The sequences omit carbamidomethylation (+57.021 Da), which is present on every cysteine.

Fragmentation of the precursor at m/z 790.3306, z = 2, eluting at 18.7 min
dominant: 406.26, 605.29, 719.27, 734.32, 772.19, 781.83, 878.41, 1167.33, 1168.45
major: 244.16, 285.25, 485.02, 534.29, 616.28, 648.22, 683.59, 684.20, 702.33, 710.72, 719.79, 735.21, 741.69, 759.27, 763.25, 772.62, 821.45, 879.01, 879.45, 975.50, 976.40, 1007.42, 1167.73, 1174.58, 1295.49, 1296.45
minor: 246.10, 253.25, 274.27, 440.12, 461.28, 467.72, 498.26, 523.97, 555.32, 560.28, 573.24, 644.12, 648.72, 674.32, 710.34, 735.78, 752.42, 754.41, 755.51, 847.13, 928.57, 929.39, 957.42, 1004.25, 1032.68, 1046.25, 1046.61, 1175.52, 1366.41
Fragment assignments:
m/z 246.10: y2 +AR
m/z 406.26: y3 +C
m/z 534.29: y4 +Q
m/z 605.29: y5 +A
m/z 734.32: y6 +E
m/z 821.45: y7 +S
m/z 878.41: y8 +G
m/z 1007.42: y9 +E
m/z 1167.33: y10 +C
m/z 1295.49: y11 +Q
m/z 648.22: y11^2
m/z 719.27: y13^2 +AA
m/z 285.25: b4
m/z 573.24: b6 +QC
m/z 702.33: b7 +E
m/z 759.27: b8 +G
m/z 975.50: b10 +SE
m/z 1174.58: b12 +AQ
m/z 555.32: b6-18
m/z 957.42: b10-18
m/z 674.32: a7
m/z 781.83: p-18^2
m/z 735.21: y6 M+1
m/z 1175.52: b12 M+1
m/z 1296.45: y11 M+1
ID: AAAAQCEGSEAQCAR (99%)
Molecular formula: C59H98N22O25S2 | Theoretical neutral mass: 1578.6515 Da | Share of listed intensity explained: 56% | Backbone bonds with an ion: 11 of 14 | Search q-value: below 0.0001 | From protein: Cytochrome b5 heme-binding domain-containing protein (AB1Y20_018348, A0AB34JQI5) | Organism: Prymnesium parvum | Observed mass: 1578.647 Da | Order not fixed by the main ion series: A14-R15

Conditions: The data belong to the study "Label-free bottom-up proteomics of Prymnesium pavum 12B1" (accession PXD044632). The sample originates from Prymnesium parvum. Conditions of this sample: strain: 12B1; material: lyophilized cell pellet; extract: tryptic peptides (urea/SDS lysate). Peptides were produced with trypsin as the protease. Setup: Orbitrap Fusion, CID. MS2 resolution: low (0.5 m/z tolerance).